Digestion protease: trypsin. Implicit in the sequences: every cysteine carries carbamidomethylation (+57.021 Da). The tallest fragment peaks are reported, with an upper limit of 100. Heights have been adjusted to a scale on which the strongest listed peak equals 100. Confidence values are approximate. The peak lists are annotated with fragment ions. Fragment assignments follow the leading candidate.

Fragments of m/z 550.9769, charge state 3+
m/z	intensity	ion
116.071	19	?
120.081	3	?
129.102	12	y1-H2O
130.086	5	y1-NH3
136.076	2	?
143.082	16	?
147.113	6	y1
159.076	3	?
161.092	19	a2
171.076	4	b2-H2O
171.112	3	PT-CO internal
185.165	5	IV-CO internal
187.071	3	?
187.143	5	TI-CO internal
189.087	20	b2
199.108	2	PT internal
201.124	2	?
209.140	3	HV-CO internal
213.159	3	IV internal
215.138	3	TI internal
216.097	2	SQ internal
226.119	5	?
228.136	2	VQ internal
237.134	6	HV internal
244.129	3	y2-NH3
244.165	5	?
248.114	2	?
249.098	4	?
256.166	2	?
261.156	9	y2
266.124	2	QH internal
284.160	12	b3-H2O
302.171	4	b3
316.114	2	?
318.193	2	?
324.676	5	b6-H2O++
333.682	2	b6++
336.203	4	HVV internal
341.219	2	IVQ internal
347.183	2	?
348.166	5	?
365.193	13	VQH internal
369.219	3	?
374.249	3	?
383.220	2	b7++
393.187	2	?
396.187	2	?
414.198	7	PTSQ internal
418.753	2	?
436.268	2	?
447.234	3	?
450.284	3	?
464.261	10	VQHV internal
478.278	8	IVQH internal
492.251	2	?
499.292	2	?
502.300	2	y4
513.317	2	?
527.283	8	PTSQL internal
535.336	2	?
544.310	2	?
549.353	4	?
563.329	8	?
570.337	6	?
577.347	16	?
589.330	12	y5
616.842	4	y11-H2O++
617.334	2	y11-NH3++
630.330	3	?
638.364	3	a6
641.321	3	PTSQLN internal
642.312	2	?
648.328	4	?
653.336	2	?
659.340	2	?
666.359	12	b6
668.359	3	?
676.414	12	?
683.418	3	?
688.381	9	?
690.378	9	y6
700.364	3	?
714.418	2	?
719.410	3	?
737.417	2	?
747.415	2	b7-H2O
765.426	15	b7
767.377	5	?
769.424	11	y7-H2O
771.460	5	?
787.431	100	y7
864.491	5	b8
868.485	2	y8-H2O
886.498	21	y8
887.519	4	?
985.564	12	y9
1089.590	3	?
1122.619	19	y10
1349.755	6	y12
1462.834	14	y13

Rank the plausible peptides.
STIVQHVVPTSQLNK [99%]

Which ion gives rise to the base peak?
The ion y7 accounts for m/z 787.431: the last 7 residues (PTSQLNK), charge 1+.

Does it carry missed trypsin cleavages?
None were missed.

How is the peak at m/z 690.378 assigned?
You are looking at y6 at m/z 690.378, which corresponds to the last 6 residues (TSQLNK), charge 1+.